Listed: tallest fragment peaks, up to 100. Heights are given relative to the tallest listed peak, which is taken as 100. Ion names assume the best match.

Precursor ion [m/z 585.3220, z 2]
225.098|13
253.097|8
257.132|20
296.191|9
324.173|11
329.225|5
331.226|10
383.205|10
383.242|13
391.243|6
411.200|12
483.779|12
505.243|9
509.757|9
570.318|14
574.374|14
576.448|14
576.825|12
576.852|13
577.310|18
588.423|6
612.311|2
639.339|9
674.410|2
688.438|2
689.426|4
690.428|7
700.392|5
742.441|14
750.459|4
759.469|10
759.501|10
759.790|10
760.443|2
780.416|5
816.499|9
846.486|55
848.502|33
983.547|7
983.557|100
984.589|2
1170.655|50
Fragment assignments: 574.37 -> y5; 846.49 -> y8 +SAN; 983.55 -> y9 +H; 411.20 -> b4; 383.21 -> a4
Leading candidate: SVHSANALSKR
Estimated confidence: fairly high
Modifications: none
Elemental formula: C48H84N18O16
Matched intensity: 17%
Bond coverage: 4 of 10
Stretches of unproven order: S1-V2, A5-N6, A7-R11

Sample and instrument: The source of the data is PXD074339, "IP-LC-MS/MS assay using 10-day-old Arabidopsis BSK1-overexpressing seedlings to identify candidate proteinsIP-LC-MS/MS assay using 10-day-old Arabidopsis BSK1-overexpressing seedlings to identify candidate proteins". The sample was obtained from Arabidopsis thaliana. The study seeks proteins that interact with the kinase BSK1 in Arabidopsis. The sample: material: seedlings; time: 10 days; extract: anti-GFP immunoprecipitation. The digesting enzyme was trypsin. Instrument and fragmentation method: timsTOF Pro, CID.